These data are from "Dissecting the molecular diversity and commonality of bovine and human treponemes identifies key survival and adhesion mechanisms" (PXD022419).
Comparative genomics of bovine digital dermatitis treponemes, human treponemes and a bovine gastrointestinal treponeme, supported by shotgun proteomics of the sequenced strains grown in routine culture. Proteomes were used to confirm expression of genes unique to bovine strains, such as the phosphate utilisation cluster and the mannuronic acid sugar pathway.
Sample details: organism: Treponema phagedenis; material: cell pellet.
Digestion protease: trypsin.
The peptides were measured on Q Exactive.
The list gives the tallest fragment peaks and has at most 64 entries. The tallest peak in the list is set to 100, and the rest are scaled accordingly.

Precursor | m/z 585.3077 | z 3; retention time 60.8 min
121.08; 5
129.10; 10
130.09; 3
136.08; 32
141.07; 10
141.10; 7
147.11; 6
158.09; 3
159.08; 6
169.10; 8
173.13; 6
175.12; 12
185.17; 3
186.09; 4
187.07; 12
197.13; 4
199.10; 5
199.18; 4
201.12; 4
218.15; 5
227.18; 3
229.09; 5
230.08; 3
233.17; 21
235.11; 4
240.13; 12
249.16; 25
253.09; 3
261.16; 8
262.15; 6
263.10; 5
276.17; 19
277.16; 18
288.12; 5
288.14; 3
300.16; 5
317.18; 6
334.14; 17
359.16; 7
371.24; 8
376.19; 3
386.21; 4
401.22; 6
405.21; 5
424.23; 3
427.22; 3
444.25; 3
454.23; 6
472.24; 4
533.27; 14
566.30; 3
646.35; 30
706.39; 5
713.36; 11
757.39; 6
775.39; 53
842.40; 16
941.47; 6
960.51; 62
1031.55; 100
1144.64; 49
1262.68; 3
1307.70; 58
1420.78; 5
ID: ADFIYLAK[Carbamidomethyl]ELQETR
Match confidence: 90%
Modified residues: carbamidomethylation on K8 | Calculated monoisotopic mass: 1752.9046 Da | Mass error: -1.9 ppm | Cleavages seen: 12 of 13 | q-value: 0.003 | From protein: Antigen TyF1 (FUT82_14230, A0A0B7GSH7) | Residues: 98-111
Annotation:
- 175.12: y1+
- 276.17: y2+
- 405.21: y3+
- 533.27: y4+
- 646.35: y5+
- 775.39: y6+
- 960.51: y7+
- 1031.55: y8+
- 1144.64: y9+
- 1307.70: y10+
- 1420.78: y11+
- 187.07: b2+
- 334.14: b3+
- 158.09: y1-NH3+
- 757.39: y6-H2O+
- 472.24: y7-NH3++
- 159.08: a2+
- 233.17: int. FI-CO
- 235.11: int. DF-CO
- 249.16: int. IY-CO
- 261.16: int. FI
- 263.10: int. DF
- 277.16: int. IY
- 359.16: int. QET
- 376.19: int. DFI
- 386.21: int. AK[Carbamidomethyl]E
- 424.23: int. FIY
- 136.08: imm Y